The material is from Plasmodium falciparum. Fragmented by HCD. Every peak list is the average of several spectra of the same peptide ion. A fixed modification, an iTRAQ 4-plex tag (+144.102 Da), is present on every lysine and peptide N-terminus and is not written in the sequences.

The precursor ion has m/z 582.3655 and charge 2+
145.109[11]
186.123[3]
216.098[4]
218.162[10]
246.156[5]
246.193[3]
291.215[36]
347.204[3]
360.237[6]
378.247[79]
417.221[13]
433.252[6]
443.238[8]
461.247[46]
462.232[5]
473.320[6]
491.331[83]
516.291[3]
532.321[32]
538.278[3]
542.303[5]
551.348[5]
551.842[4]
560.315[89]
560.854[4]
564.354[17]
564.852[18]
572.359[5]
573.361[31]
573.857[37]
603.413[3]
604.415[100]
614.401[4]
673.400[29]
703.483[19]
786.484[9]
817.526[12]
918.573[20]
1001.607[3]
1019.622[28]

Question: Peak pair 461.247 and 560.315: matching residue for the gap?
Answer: Spacing 99.068 -> valine (V), residue mass 99.068.

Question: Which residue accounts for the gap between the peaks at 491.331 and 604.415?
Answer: Difference 113.084, in line with leucine or isoleucine (L/I) (residue mass 113.084).

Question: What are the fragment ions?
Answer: 145.109 is cleaved tag; 216.098 is TN internal; 218.162 is a1; 246.156 is b1; 291.215 is y1; 347.204 is b2; 360.237 is y2-H2O; 378.247 is y2; 433.252 is a3; 443.238 is b3-H2O; 461.247 is b3; 473.320 is y3-H2O; 491.331 is y3; 532.321 is a4; 542.303 is b4-H2O; 560.315 is b4; 573.361 is precursor-H2O^2+; 573.857 is precursor-NH3^2+; 604.415 is y4; 673.400 is b5; 703.483 is y5; 786.484 is b6; 817.526 is y6; 918.573 is y7

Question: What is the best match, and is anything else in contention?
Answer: TTNVILSK - 99%

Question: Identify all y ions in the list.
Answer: y1, y2, y3, y4, y5, y6 and y7.

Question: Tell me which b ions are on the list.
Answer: b1, b2, b3, b4, b5 and b6.

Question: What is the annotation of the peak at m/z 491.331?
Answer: m/z: 491.331 | Ion: y3 | Description: the last 3 residues (LSK), charge 1+